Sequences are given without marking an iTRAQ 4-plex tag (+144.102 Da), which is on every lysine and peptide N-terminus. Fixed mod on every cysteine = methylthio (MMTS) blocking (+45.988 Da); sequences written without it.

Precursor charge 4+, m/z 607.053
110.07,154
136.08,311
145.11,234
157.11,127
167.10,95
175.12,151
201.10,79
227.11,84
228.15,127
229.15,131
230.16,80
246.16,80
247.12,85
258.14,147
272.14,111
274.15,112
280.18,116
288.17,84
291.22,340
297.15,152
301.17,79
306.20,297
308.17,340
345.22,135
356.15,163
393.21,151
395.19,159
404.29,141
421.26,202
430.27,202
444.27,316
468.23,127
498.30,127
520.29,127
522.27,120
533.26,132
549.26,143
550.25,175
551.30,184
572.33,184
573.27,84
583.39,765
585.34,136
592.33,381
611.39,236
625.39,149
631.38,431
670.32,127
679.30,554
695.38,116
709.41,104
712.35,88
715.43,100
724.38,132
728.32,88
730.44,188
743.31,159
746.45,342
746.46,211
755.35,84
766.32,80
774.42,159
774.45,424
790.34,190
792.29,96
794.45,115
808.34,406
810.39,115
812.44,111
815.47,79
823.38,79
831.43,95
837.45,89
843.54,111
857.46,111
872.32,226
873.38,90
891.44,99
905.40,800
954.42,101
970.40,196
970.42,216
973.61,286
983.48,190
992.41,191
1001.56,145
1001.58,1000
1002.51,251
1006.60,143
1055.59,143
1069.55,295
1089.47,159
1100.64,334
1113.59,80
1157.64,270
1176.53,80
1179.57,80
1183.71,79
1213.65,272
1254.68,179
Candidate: KGHYLNVTAPSPEEM[+15.9949]YER
Est. probability: 90%
Mods: oxidation on M15
Formula: C101[13C]6H165N27[15N]2O33S
Explained intensity: 31%
Bond coverage: 7 of 17
Neutral mass: 2424.183 Da
Residues the ladder does not order: K1-H3, T8-E13, E14-E17
Fragment ions: 110.07 [immonium H], 175.12 [y1], 306.20 [b3²⁺], 444.27 [b5²⁺], 583.39 [a3], 611.39 [b3], 679.30 [y5-CH4SO], 743.31 [y5], 746.46 [a4], 774.45 [b4], 808.34 [y6-CH4SO], 905.40 [y7-CH4SO], 1001.58 [b6], 1100.64 [b7]

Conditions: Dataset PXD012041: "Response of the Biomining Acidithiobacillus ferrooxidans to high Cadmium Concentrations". Biological source: Acidithiobacillus ferrooxidans ATCC 53993. The sample: strain: ATCC 53993; material: cells; itraq mix: control (114), adapted to 100 mM CdSO4 (115), 60 min shock in 75 mM CdSO4 (116). Digestion protease: trypsin. MS used: TripleTOF 5600.